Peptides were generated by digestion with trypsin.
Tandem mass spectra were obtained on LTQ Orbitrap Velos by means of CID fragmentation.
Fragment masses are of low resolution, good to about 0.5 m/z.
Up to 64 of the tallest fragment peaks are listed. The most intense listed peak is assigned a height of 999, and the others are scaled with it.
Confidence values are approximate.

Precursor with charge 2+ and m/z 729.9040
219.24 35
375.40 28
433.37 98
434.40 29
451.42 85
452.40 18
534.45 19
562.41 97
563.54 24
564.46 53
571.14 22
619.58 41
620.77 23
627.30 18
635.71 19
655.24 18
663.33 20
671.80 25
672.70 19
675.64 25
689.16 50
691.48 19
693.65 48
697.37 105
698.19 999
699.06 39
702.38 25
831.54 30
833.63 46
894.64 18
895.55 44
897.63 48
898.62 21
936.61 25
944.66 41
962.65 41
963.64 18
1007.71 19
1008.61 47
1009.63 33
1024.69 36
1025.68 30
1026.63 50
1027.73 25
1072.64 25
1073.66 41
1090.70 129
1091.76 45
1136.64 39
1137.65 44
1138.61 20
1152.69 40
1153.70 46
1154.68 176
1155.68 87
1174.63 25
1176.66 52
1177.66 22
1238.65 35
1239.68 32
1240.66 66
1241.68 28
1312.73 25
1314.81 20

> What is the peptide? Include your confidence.
[iTRAQ8plex]-QEGM[Oxidation]ELK[iTRAQ8plex]
Confidence in the match: 99%
Competing matches: none in contention

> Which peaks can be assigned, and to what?
433.37	b1
451.42	y1
452.40	y1 M+1
534.45	a2
562.41	b2
563.54	b2 M+1
564.46	y2
619.58	b3
693.65	y3
895.55	b5
897.63	y5
898.62	y5 M+1
1026.63	y6
1027.73	y6 M+1